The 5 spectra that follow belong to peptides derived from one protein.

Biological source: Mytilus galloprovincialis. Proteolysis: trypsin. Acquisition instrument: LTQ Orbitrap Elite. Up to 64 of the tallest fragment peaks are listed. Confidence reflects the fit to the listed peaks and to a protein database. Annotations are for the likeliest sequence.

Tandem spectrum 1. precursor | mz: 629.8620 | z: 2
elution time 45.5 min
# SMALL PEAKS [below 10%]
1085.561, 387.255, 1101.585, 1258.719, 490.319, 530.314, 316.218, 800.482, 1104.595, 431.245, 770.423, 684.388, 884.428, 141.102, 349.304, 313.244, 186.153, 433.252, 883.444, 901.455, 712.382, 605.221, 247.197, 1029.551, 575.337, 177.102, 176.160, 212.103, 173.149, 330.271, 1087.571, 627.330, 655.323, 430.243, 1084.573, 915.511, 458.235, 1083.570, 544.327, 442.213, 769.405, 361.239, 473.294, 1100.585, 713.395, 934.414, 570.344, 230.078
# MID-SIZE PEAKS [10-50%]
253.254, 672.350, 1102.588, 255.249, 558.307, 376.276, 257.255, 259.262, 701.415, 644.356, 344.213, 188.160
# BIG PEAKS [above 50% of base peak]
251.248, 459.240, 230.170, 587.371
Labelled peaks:
tag ion 230.17
a1 316.22
b1 344.21
y1 376.28
a2 431.25
b2-NH3 442.21
b2 459.24
y2-NH3 473.29
y2 490.32
a3 530.31
b3 558.31
y3-NH3 570.34
y3 587.37
a4 644.36
b4-NH3 655.32
b4 672.35
y4-NH3 684.39
y4 701.42
b5 769.41
y5 800.48
b6 883.44
y6 915.51
prec 1258.72
Possible peptides:
* (tmt)-NDVNPNK(tmt) | 99%

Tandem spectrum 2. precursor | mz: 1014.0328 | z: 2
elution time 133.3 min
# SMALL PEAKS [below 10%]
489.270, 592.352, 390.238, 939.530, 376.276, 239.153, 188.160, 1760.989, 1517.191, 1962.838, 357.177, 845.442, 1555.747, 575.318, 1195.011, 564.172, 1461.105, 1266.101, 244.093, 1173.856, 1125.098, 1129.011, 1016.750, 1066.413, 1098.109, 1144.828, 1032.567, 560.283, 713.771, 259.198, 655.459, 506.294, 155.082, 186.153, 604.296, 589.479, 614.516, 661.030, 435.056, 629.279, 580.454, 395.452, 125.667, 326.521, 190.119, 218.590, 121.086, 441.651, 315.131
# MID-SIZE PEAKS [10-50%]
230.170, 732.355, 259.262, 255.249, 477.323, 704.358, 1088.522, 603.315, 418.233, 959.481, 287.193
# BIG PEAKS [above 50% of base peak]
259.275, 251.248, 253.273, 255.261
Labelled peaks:
tag ion 230.17
a1 259.20
b1 287.19
int. ANE 315.13
int. NEL 357.18
y1 376.28
a2 390.24
b2 418.23
y2 477.32
b3 489.27
y3-NH3 575.32
y3 592.35
b4 603.32
y10-NH3++ 704.36
b5 732.36
b6 845.44
y6 939.53
b7 959.48
b8 1088.52
Possible peptides:
* (tmt)-GMANELNEFTVDTK(tmt) | 99%

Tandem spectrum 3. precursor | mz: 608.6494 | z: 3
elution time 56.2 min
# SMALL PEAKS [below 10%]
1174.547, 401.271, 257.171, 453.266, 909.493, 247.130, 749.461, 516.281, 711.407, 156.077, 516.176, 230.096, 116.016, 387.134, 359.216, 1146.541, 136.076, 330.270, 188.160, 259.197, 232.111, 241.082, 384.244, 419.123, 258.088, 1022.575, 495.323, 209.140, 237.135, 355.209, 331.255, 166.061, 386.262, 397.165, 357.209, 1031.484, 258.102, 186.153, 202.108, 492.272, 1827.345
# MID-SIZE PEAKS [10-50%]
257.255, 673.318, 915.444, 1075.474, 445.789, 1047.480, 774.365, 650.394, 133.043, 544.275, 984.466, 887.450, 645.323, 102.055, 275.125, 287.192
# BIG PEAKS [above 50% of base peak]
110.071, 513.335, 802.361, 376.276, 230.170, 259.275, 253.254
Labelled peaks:
Imm-E 102.06
Imm-H 110.07
Imm-C(cam) 133.04
int. VH-CO 209.14
int. PC(cam)-CO 230.10
tag ion 230.17
int. VH 237.14
int. HH-CO 247.13
y2++ 257.17
int. PC(cam) 258.09
a1 259.20
int. HH 275.13
b1 287.19
y1 376.28
b2 384.24
int. PC(cam)E 387.13
int. C(cam)VH 397.17
int. C(cam)EE 419.12
y2-H2O 495.32
y2 513.34
int. PC(cam)EE 516.18
a3 516.28
b3 544.28
a4 645.32
y3 650.39
b4 673.32
y4 749.46
a5 774.37
b5 802.36
a6 887.45
y5 909.49
b6 915.44
y6 1022.58
a7 1047.48
b7 1075.47
b8 1174.55
Possible peptides:
* (tmt)-GPC(cam)EELC(cam)VHHK(tmt) | 99%

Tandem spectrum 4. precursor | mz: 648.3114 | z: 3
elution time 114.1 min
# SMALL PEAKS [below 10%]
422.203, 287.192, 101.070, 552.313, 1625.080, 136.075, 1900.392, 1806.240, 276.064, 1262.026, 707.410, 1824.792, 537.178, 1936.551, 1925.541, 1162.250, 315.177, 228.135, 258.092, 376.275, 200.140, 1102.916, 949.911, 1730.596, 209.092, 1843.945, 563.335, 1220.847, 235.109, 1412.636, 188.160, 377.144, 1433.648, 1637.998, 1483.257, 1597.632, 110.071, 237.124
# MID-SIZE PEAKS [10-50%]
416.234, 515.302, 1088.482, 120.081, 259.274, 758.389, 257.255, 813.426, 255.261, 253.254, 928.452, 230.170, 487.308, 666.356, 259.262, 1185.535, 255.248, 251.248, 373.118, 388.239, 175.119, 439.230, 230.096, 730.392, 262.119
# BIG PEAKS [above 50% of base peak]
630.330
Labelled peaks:
Imm-Q 101.07
Imm-F 120.08
Imm-Y 136.08
y1 175.12
int. NI-CO 200.14
int. NI 228.14
int. PC(cam)-CO 230.10
tag ion 230.17
int. PC(cam) 258.09
int. FN 262.12
int. C(cam)D 276.06
b1 287.19
int. PC(cam)D 373.12
int. DFN 377.14
a2 388.24
b2 416.23
y3-NH3 422.20
y3 439.23
a3 487.31
b3 515.30
int. C(cam)DFN 537.18
y4 552.31
b4 630.33
y5 666.36
a5 730.39
b5 758.39
y6 813.43
y7 928.45
y8 1088.48
y9 1185.54
Possible peptides:
* (tmt)-GEVDQPC(cam)DFNIYTR | 99%

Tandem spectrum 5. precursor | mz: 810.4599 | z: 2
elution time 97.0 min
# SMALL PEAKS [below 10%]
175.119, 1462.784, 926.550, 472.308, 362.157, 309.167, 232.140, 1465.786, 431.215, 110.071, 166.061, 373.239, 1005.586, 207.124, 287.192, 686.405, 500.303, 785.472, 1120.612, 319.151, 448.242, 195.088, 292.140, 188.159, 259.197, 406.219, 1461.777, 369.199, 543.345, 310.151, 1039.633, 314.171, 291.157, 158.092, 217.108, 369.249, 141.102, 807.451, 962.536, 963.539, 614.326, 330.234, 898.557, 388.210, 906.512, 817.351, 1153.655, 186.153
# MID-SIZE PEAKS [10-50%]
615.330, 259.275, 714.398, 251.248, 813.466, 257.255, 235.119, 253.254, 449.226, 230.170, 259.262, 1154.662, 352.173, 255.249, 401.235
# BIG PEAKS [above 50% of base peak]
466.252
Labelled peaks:
Imm-H 110.07
y1-NH3 158.09
y1 175.12
int. HG 195.09
int. PH-CO 207.12
tag ion 230.17
y2 232.14
int. PH 235.12
a1 259.20
b1 287.19
int. PHG 292.14
int. VDV 314.17
y3-NH3 352.17
y3 369.20
a2 373.24
b2 401.24
y4-H2O 448.24
y4-NH3 449.23
y4 466.25
a3 472.31
b3 500.30
b4 615.33
a5 686.41
b5 714.40
a6 785.47
y7 807.45
b6 813.47
a7 898.56
y8 906.51
b7 926.55
y9 1005.59
b8 1039.63
y10 1120.61
b9 1154.66
Possible peptides:
* (tmt)-GNVDVVILDPHGR | 99%

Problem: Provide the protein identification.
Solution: Calponin-homology (CH) domain-containing protein (MGAL_10B092334B, A0A8B6CEG0).